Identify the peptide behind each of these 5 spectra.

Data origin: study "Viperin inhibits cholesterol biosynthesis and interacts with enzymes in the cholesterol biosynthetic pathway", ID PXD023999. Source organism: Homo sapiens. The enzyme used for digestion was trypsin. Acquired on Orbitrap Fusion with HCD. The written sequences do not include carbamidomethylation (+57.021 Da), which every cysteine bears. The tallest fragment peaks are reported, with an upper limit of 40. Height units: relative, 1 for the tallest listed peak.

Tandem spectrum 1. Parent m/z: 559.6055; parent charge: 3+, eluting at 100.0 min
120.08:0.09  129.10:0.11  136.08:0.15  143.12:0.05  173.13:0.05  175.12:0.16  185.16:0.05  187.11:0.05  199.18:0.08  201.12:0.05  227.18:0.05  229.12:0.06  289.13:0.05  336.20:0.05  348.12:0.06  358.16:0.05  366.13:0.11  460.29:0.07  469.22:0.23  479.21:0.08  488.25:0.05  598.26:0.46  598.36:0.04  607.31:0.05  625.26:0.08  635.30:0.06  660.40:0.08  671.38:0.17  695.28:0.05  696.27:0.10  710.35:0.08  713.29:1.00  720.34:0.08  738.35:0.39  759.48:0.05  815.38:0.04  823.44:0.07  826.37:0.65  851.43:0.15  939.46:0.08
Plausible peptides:
1. MKDSYLILDEYMR (secure)
Species: Homo sapiens
Ion assignments: y1 at 175.12, y3 at 469.22, y4 at 598.26, y5 at 713.29, y6 at 826.37, y7 at 939.46, b5 at 625.26, b6 at 738.35, b7 at 851.43, y2-NH3 at 289.13, y5-H2O at 695.28, b6-H2O at 720.34, a6 at 710.35, a7 at 823.44, internal LI-CO at 199.18, internal LD-CO at 201.12, internal LI at 227.18, internal LD at 229.12, internal DSY-H2O at 348.12, internal LDE at 358.16, internal DSY at 366.13, internal DSYL at 479.21, imm(Y) at 136.08

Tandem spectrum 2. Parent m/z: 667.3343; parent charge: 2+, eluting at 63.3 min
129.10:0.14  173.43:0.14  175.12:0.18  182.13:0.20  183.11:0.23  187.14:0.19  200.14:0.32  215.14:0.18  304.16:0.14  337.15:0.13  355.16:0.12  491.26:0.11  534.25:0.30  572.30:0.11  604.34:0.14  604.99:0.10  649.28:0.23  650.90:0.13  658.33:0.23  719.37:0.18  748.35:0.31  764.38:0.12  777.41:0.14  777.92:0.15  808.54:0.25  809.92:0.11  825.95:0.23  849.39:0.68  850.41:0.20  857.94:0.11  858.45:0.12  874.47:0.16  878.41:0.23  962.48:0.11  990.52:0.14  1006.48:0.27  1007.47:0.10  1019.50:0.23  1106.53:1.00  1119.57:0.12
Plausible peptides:
1. QVSGLTVDTEER (secure)
Species: Homo sapiens
Ion assignments: y1 at 175.12, y2 at 304.16, y4 at 534.25, y5 at 649.28, y6 at 748.35, y7 at 849.39, y8 at 962.48, y9 at 1019.50, y10 at 1106.53, b4-NH3 at 355.16, a2 at 200.14, prec-H2O++ at 658.33, internal LT-CO at 187.14, internal LT at 215.14

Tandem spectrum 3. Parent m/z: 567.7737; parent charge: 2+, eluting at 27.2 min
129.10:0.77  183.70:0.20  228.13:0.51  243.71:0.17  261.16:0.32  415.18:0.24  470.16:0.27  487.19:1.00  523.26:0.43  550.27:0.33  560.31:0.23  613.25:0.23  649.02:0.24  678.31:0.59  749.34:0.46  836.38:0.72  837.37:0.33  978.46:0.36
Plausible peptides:
1. GVAASAGSSGENK (secure)
Species: Homo sapiens
Ion assignments: y2 at 261.16, y7 at 678.31, y8 at 749.34, y9 at 836.38, y11 at 978.46, b3 at 228.13, a2 at 129.10

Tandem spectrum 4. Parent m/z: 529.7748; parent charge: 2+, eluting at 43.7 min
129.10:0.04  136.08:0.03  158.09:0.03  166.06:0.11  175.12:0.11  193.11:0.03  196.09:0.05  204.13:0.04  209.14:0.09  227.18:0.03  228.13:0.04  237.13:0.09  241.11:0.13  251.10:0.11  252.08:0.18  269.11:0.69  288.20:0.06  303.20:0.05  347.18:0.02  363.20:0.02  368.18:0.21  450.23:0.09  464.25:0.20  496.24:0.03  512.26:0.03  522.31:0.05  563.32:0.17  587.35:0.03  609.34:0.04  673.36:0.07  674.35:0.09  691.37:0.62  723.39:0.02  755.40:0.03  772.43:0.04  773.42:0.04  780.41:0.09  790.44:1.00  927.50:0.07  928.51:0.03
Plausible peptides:
1. MHVQLSTSR (secure)
Ion assignments: y1 at 175.12, y3 at 363.20, y4 at 450.23, y5 at 563.32, y6 at 691.37, y7 at 790.44, y8 at 927.50, y8++ at 464.25, b2 at 269.11, b3 at 368.18, b4 at 496.24, y1-NH3 at 158.09, y6-H2O at 673.36, y6-NH3 at 674.35, y7-H2O at 772.43, y7-NH3 at 773.42, a2 at 241.11, internal HV-CO at 209.14, internal VQ at 228.13, internal HV at 237.13
Likely also present: DYGNSPLHR (2+), giving y4 at 522.31, y5 at 609.34, y6 at 723.39, y7 at 780.41

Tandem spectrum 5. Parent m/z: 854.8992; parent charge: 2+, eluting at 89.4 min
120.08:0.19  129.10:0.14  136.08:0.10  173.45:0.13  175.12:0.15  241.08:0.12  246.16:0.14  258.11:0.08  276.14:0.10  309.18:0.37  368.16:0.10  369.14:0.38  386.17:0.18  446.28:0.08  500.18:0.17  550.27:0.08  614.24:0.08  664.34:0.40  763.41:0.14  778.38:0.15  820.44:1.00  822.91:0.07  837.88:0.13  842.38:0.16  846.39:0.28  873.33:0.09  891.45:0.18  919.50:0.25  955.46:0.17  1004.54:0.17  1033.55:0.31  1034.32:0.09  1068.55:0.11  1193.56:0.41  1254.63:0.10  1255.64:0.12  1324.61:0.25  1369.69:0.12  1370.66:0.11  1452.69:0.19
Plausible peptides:
1. M[Oxidation]KDSYLILDEYM[Oxidation]R (probable)
Species: Homo sapiens
Ion assignments: y1 at 175.12, y6 at 842.38, y7 at 955.46, y8 at 1068.55, b2 at 276.14, y6-CH4SO at 778.38, y7-CH4SO at 891.45, y8-CH4SO at 1004.54, y10-CH4SO at 1254.63, prec-CH4SO++ at 822.91, prec-NH3++ at 846.39, imm(Y) at 136.08, y10-CH4SO iso1 at 1255.64
Likely also present: QEQMCNVGVSMGLTR (2+), giving b2 at 258.11, b3 at 386.17, y4 at 446.28, y6 at 664.34, y7 at 763.41, y8 at 820.44, y9 at 919.50, y10 at 1033.55, y13 at 1452.69